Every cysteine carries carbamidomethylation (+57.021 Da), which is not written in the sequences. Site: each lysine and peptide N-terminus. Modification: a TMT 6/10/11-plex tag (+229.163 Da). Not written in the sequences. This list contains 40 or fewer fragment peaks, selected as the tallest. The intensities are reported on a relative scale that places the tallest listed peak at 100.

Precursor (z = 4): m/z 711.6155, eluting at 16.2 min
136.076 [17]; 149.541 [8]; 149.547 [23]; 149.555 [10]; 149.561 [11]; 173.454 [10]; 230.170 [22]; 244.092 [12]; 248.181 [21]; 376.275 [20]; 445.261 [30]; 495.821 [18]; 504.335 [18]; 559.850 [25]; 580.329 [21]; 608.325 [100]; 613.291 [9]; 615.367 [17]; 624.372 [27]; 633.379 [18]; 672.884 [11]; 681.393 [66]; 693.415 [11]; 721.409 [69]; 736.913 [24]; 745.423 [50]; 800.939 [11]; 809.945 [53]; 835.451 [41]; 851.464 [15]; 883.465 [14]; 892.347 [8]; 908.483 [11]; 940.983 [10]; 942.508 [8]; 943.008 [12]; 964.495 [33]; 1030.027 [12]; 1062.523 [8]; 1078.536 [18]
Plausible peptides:
1. TNYINENM[Oxidation]EQNEQKEQK - 99%
Mods: oxidation on M8
Molecular formula: C111[13C]12H198N29[15N]3O42S
Theoretical neutral mass: 2842.4376 Da
Error: -1.6 ppm
Matched intensity: 83%
Backbone bonds with an ion: 15 of 16
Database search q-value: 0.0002
Species: Homo sapiens
Measured neutral mass: 2842.433 Da
Residues the ladder does not order: T1-N2
Peak assignments:
136.076 [17] "imm(Y)"; 149.541 [8] "unassigned"; 149.547 [23] "unassigned"; 149.555 [10] "unassigned"; 149.561 [11] "unassigned"; 173.454 [10] "unassigned"; 230.170 [22] "intact tag"; 244.092 [12] "int(NE)"; 248.181 [21] "unassigned"; 376.275 [20] "y1"; 445.261 [30] "b2"; 495.821 [18] "y4 2+"; 504.335 [18] "y2"; 559.850 [25] "y5 2+"; 580.329 [21] "a3"; 608.325 [100] "b3"; 613.291 [9] "unassigned"; 615.367 [17] "y3-H2O"; 624.372 [27] "y6 2+"; 633.379 [18] "y3"; 672.884 [11] "y7-NH3 2+"; 681.393 [66] "y7 2+"; 693.415 [11] "a4"; 721.409 [69] "b4"; 736.913 [24] "y8-NH3 2+"; 745.423 [50] "y8 2+"; 800.939 [11] "y9-H2O 2+"; 809.945 [53] "y9 2+"; 835.451 [41] "b5"; 851.464 [15] "y10-CH4SO 2+"; 883.465 [14] "y10 2+"; 892.347 [8] "unassigned"; 908.483 [11] "unassigned"; 940.983 [10] "unassigned"; 942.508 [8] "unassigned"; 943.008 [12] "unassigned"; 964.495 [33] "b6"; 1030.027 [12] "unassigned"; 1062.523 [8] "unassigned"; 1078.536 [18] "b7"

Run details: Sample from Homo sapiens. Recorded for this sample: material: sperm from semen; clinical group: normal. Cleavage enzyme: trypsin. Instrument used: Orbitrap Fusion. Fragmentation used: HCD.